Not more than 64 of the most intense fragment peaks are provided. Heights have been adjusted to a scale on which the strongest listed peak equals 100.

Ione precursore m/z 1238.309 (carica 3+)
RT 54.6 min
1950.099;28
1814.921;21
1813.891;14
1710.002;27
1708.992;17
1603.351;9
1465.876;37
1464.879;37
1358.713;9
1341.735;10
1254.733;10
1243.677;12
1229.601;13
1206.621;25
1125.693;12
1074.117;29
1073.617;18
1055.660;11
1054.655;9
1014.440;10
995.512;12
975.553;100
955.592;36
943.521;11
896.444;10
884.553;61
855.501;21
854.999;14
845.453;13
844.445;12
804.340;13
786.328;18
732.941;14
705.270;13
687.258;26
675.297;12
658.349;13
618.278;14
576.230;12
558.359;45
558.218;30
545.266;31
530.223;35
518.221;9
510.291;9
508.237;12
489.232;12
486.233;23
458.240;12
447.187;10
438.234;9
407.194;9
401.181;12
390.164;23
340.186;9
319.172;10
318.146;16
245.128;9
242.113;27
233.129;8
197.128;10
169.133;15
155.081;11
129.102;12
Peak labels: {"y5": 558.36, "y8": 884.55, "y9": 955.59, "y10": 1054.66, "y11": 1125.69, "y12": 1254.73, "y14": 1464.88, "y14²⁺": 732.94, "y16": 1708.99, "y16²⁺": 855.00, "y19": 1950.10, "y19²⁺": 975.55, "y21²⁺": 1073.62, "b5": 576.23, "b6": 705.27, "b7": 804.34, "y1-H2O": 129.10, "b5-H2O": 558.22, "b6-H2O": 687.26, "b7-H2O": 786.33, "b9-H2O": 1014.44, "internal-GP": 155.08, "internal-VP-CO": 169.13, "internal-VP": 197.13, "internal-PGS": 242.11, "internal-PF": 245.13, "internal-GPY": 318.15, "internal-PLE": 340.19, "internal-PYE": 390.16, "internal-PVPGS": 438.23, "internal-EGPY": 447.19, "internal-PGSPF": 486.23, "internal-PYEV": 489.23, "internal-PLEAV": 510.29, "internal-PYEVE": 618.28, "y16²⁺+i": 855.50, "y10+i": 1055.66, "y21²⁺+i": 1074.12, "y14+i": 1465.88, "y16+i": 1710.00}
Proposed sequence: EEGPYEVEVTYDGVPVPGSPFPLEAVAPTKPSKVK
How sure: 0.90
Lower-ranked matches: none in contention
Monoisotopic mass: 3711.8924 Da | Explained intensity: 72% | Backbone bonds with an ion: 13 of 34 | Protein match: Filamin-A (FLNA, P21333)

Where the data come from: The sample was obtained from Homo sapiens. Conditions of this sample: clinical group: histologically normal; time: fetal; material: testis; extract: basic reversed-phase peptide fractionation; method: basic reversed-phase fractionation, LTQ Orbitrap Elite; fraction: 29. Enzyme: trypsin. Spectra were acquired by HCD fragmentation.